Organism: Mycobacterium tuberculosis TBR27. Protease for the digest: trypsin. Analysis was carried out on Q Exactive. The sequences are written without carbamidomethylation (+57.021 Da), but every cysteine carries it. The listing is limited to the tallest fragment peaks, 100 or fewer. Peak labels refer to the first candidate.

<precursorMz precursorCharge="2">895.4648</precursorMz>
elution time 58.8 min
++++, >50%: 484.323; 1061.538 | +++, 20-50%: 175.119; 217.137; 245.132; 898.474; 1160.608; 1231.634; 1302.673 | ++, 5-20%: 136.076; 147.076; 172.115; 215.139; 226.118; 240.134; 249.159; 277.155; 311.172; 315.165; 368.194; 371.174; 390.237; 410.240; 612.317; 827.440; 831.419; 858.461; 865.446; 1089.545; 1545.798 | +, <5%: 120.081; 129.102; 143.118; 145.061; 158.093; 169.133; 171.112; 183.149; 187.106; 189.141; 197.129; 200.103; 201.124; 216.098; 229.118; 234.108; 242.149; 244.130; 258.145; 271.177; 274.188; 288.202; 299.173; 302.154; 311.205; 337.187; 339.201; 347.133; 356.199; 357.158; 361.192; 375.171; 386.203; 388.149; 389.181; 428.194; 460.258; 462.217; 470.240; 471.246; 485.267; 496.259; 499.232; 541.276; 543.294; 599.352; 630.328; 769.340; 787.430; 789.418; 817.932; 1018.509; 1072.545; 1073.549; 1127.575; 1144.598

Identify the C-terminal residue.
Arginine, i.e. R.

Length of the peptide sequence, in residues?
17 residues long.

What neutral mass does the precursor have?
With 1.00728 as the proton mass, (m/z − 1.00728) × 2 = 1788.915 Da.

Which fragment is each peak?
y1 (175.119), y2 (288.202), y4 (484.323), y5 (599.352), y7 (827.440), y8 (898.474), y9 (1061.538), y10 (1160.608), y11 (1231.634), y12 (1302.673), y15 (1545.798), b2 (245.132), b3 (302.154), b4 (389.181), b7 (630.328), y1-NH3 (158.093), y2-NH3 (271.177), b4-H2O (371.174), b5-H2O (470.240), b6-H2O (541.276), b7-H2O (612.317), a2 (217.137), a4 (361.192), internal-IG-CO (143.118), internal-GS (145.061), internal-PV-CO (169.133), internal-IG (171.112), internal-SV (187.106), internal-PV (197.129), internal-GSV-H2O (226.118), internal-IGS-H2O (240.134), internal-VAA (242.149), internal-GSV (244.130), internal-IGS (258.145), internal-GSVA (315.165), Imm-Y (136.076)

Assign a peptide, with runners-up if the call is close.
1) MIGSVAAVYANNDPVLR | confident, 99%